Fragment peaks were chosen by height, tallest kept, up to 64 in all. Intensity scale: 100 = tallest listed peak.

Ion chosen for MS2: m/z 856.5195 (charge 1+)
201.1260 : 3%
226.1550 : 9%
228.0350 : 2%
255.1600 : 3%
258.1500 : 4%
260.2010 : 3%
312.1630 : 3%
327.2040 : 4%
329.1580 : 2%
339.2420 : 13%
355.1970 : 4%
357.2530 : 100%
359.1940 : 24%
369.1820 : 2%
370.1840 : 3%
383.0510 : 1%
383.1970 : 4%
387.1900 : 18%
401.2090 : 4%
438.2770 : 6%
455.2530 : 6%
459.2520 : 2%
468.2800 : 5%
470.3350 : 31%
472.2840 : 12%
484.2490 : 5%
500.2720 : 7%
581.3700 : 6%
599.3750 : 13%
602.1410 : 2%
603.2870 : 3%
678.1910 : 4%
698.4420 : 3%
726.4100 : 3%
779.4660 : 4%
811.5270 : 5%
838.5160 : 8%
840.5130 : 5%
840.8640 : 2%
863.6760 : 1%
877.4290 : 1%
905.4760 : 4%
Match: SAVELPKI
Conf.: high, 99%
Mods: none
Molecular formula: C39H69N9O12
Monoisotopic mass: 855.5066 Da
Mass error: +6.6 ppm
Explained intensity: 74%
Backbone bonds with an ion: 5 of 7
Observed mass: 855.512 Da
Order not fixed by the main ion series: S1-A2, K7-I8
Peak assignments:
226.16: int PK
258.15: b3
260.20: y2
339.24: y3-H2O
357.25: y3
359.19: a4
369.18: b4-H2O
387.19: b4
468.28: int ELPK
470.34: y4
472.28: a5
500.27: b5
581.37: y5-H2O
599.38: y5
698.44: y6
838.52: prec-H2O

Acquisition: organism=Homo sapiens. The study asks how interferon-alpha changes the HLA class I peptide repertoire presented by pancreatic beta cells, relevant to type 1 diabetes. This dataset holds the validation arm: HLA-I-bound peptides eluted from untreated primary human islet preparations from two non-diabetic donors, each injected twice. Recorded for this sample: material: pancreatic islets; clinical group: non-diabetic donor; treatment: none (untreated); extract: HLA class I-bound peptides (W6/32 immunoprecipitation). The peptides were not produced by a protease digestion step. Acquisition instrument: timsTOF SCP.